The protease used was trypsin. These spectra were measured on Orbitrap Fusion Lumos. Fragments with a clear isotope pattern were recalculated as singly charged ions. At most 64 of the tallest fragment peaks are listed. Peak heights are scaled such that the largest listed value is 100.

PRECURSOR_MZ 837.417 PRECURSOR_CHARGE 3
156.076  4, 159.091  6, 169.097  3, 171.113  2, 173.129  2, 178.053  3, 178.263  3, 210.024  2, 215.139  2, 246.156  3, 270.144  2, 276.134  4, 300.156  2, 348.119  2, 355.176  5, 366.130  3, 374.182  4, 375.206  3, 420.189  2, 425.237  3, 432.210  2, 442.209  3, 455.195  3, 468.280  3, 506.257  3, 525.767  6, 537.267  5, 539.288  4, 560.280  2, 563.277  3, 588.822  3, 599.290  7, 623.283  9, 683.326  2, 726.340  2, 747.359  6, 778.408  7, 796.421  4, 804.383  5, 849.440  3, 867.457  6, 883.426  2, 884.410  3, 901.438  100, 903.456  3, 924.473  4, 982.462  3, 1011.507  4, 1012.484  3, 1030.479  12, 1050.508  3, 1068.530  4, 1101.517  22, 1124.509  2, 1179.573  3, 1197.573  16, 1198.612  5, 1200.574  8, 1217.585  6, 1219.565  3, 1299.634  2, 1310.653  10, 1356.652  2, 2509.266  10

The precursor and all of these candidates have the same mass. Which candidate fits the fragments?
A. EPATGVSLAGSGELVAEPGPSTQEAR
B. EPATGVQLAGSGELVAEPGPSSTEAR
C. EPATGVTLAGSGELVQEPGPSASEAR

Best fit: B

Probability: 0.99
What each peak is:
| m/z | ion |
|---|---|
| 169.097 | int PA |
| 171.113 | int VA |
| 246.156 | y2 |
| 270.144 | a3 |
| 300.156 | int GEL |
| 374.182 | y7++ |
| 442.209 | y9-H2O++ |
| 537.267 | b6-H2O |
| 563.277 | y5 |
| 683.326 | b7 |
| 747.359 | y7 |
| 778.408 | b8-H2O |
| 796.421 | b8 |
| 804.383 | y8 |
| 849.440 | b9-H2O |
| 867.457 | b9 |
| 883.426 | y9-H2O |
| 884.410 | y9-NH3 |
| 901.438 | y9 |
| 924.473 | b10 |
| 1011.507 | b11 |
| 1012.484 | y10-H2O |
| 1030.479 | y10 |
| 1050.508 | b12-H2O |
| 1068.530 | b12 |
| 1101.517 | y11 |
| 1179.573 | b13-H2O |
| 1197.573 | b13 |
| 1200.574 | y12 |
| 1310.653 | b14 |